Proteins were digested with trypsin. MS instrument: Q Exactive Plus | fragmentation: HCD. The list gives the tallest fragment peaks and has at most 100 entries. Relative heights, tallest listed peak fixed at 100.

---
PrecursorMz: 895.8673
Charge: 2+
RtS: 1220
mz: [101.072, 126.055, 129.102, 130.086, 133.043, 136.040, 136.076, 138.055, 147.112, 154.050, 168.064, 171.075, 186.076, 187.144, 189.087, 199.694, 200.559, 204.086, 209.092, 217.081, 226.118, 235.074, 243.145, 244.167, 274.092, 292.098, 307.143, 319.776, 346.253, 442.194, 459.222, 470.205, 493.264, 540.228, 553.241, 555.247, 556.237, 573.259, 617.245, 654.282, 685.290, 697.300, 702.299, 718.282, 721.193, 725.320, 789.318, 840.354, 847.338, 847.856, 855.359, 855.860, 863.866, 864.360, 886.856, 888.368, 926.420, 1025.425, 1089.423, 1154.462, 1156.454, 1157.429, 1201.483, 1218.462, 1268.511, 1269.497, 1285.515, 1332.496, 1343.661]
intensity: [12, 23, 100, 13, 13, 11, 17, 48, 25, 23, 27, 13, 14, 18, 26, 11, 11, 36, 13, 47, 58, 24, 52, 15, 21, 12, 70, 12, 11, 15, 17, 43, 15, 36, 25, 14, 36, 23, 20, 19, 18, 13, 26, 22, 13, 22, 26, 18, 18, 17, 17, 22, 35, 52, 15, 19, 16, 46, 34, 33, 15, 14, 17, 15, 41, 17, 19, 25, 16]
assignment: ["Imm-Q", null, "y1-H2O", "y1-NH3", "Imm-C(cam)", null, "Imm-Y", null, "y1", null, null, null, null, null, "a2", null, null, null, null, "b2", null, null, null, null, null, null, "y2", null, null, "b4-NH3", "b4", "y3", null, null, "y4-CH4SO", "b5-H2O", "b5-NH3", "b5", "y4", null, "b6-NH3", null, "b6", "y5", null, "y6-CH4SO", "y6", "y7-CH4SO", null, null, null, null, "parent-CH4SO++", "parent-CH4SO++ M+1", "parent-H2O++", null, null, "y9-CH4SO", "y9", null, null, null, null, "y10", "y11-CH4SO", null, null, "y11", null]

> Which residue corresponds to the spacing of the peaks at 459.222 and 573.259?
Observed 114.037, residue mass 114.043, matched to asparagine (N).

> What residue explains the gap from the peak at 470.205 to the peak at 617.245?
The spacing of 147.040 matches methionine (M) with oxidation, whose residue mass is 147.035.

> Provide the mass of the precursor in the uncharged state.
It comes to 1789.720 Da, via (m/z − 1.00728) × 2.

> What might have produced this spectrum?
SENKNEGQDATM(ox)YC(cam)K [0.99]

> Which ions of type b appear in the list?
b2, b4, b5 and b6.

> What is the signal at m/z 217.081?
The peak at m/z 217.081 is the ion b2, which here means the first 2 residues (SE), charge 1+.

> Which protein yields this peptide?
Neuroplastin (NPTN, Q9Y639), residues 246 to 260.

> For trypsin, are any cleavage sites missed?
1, on the C-terminal side of K4.